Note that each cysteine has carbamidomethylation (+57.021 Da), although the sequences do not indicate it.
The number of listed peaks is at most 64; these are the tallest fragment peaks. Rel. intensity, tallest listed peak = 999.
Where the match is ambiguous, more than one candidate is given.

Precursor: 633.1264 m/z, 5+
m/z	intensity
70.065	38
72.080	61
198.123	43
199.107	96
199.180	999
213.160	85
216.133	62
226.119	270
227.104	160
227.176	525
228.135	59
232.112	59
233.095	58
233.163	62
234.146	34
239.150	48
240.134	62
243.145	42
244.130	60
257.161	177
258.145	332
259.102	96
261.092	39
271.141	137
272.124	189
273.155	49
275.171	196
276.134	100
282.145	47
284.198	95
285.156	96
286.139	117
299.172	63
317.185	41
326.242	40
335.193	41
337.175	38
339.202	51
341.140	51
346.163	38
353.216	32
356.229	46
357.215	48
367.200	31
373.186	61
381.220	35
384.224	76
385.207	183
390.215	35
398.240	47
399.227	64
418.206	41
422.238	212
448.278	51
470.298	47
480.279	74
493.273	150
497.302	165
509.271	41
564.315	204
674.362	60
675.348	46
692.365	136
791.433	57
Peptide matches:
#1 LLGNVLVCVLAHHFGHDFNPQ[Deamidated]VQAAFQK as its M+1 isotope (weak, 45%)
#2 LLGNVLVCVLAHHFGHDFN[Deamidated]PQ[Deamidated]VQAAFQK (very weak, 20%)
#3 LLGNVLVCVLAHHFGHDFN[Deamidated]PQVQAAFQK as its M+1 isotope (very weak, 15%)
Measured neutral mass: 3160.596 Da (M+1 peak)
Fragment assignments for the first candidate: imm P = 70.065, imm V = 72.080, PQ[Deamidated]-CO internal = 199.107, a2 = 199.180, VL internal = 213.160, PQ[Deamidated] internal = 227.104, b2 = 227.176, VQ internal = 228.135, y2-H2O = 257.161, y2-NH3 = 258.145, GNV internal = 271.141, y2 = 275.171, FQ internal = 276.134, b3 = 284.198, LGN internal = 285.156, VQA internal = 299.172, AHH internal = 346.163, b4-NH3 = 381.220, LGNV internal = 384.224, b4 = 398.240, QAAF internal = 418.206, y3 = 422.238, b5-NH3 = 480.279, y4 = 493.273, b5 = 497.302, y9^2 = 509.271, y5 = 564.315, y6-NH3 = 675.348, y6 = 692.365, y7 = 791.433

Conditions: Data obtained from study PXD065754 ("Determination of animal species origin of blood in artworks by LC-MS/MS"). The sample: extract: tryptic peptide digest. The peptides result from digestion with trypsin. The peptides were measured on timsTOF HT.